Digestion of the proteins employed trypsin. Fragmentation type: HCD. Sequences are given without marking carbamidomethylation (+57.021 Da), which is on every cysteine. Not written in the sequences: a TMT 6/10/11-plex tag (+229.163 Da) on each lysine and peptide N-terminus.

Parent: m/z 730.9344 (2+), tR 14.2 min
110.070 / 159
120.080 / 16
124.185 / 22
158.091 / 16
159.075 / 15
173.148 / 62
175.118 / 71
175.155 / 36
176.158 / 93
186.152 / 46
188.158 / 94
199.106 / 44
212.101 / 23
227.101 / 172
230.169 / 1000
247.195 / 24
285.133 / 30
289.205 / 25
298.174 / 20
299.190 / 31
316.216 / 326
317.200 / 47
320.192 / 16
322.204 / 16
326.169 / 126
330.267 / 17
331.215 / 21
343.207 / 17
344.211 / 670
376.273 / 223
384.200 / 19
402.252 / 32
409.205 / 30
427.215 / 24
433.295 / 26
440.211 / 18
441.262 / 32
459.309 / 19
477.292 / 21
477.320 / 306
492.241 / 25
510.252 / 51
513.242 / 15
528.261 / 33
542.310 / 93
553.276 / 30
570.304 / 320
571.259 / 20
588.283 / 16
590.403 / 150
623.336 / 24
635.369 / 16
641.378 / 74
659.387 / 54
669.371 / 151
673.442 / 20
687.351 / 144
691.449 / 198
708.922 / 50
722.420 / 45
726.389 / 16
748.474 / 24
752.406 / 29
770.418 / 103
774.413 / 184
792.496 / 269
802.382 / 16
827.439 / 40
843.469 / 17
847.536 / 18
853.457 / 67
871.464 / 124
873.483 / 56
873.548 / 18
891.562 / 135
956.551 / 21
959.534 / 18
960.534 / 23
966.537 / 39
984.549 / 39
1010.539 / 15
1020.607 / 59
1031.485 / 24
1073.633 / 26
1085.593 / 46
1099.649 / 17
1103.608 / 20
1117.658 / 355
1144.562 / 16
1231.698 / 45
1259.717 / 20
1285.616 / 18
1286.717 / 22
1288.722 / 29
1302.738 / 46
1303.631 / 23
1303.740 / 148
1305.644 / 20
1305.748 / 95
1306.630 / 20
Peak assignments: int. PE-CO = 199.106 | int. PE = 227.101 | intact tag = 230.169 | a1 = 316.216 | int. PEV = 326.169 | b1 = 344.211 | y1 = 376.273 | int. PEVT = 427.215 | b2 = 441.262 | y2-H2O = 459.309 | y2 = 477.320 | int. PEVTT = 528.261 | a3 = 542.310 | b3-NH3 = 553.276 | b3 = 570.304 | y3 = 590.403 | a4 = 641.378 | b4 = 669.371 | y4-H2O = 673.442 | y4 = 691.449 | parent-NH3++ = 722.420 | b5-H2O = 752.406 | b5 = 770.418 | y5 = 792.496 | a6 = 843.469 | b6-H2O = 853.457 | b6 = 871.464 | y6-H2O = 873.548 | y6 = 891.562 | a7 = 956.551 | b7-H2O = 966.537 | b7 = 984.549 | y7 = 1020.607 | b8 = 1085.593 | y8-H2O = 1099.649 | y8 = 1117.658
Call: NPEVTTITK
How sure: near certain
Other contenders: none close
PTMs: only the fixed ones | Formula: C59[13C]8H115N13[15N]2O20 | Theoretical neutral mass: 1459.8652 Da | Share of listed intensity explained: 69% | Bonds covered: 8 of 8 | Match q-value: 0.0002 | Observed mass: 1459.854 Da